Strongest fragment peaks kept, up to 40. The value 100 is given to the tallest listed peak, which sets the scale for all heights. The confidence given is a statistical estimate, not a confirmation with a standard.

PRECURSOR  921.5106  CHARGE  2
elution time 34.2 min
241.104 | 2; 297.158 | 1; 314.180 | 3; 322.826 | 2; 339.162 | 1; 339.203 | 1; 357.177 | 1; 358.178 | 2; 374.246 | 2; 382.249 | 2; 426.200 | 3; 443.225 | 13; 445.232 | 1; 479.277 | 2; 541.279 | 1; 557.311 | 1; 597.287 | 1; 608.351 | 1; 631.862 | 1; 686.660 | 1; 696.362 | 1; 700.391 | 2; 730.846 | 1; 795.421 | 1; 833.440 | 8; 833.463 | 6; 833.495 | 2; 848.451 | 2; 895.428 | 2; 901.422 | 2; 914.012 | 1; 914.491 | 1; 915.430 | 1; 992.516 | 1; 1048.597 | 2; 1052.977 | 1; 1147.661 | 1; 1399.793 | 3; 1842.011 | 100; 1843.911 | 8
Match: NAKEPGVVTLPQGLQYK
Est. probability: 90%
Other contenders: none close
Modifications: none; Error: +1.1 ppm; Share of listed intensity explained: 73%; Source protein: Peptidyl-prolyl cis-trans isomerase (CCNA_03751, A0A0H3CFU0); Species: Caulobacter vibrioides; Residues the ladder does not order: N1-K3, P5-G6, T9-L10, P11-Q12, G13-Y16
Peak assignments:
mz,ion
297.158,b3-NH3
314.180,b3
426.200,b4-NH3
443.225,b4
597.287,b6
608.351,y5
696.362,b7
700.391,y13^2
795.421,b8
833.463,y7
848.451,b16^2
992.516,b10-NH3
1399.793,y13
1842.011,precursor

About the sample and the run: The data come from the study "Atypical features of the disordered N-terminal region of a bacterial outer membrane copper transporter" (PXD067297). Organism(s): Caulobacter vibrioides NA1000. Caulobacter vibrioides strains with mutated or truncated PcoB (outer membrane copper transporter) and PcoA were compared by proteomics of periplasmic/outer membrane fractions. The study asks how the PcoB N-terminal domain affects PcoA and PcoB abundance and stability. Conditions of this sample: strain: NA1000; medium: PYE. The digestion used trypsin. The instrument was timsTOF Pro.